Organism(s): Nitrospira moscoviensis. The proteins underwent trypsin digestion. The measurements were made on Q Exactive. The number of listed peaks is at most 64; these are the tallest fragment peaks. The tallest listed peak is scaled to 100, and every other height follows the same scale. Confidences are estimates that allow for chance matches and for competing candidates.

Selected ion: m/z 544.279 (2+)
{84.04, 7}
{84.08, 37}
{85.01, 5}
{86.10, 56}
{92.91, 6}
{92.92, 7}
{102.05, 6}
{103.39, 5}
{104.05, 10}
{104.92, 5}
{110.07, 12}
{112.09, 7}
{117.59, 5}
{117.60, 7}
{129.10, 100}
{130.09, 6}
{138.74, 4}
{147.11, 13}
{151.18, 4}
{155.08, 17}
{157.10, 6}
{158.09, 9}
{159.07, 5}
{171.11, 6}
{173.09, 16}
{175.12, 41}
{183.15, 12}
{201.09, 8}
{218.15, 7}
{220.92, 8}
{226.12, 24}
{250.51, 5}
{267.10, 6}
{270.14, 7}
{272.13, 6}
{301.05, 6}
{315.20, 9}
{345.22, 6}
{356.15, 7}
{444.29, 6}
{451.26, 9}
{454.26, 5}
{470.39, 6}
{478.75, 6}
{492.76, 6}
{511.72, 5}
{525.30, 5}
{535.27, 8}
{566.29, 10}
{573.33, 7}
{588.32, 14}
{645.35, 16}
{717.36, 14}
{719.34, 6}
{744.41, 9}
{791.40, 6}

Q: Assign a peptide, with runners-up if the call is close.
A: EAAVEHLYR - 0.99

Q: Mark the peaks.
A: immonium L/I 86.10, y1+ 175.12, a2+ 173.09, y4+ 588.32, y5+ 717.36, immonium H 110.07, y3+ 451.26, y1-NH3+ 158.09, prec-H2O++ 535.27, b2+ 201.09, immonium E-H2O 84.04, immonium R-NH3 112.09, a1+ 102.05, b3+ 272.13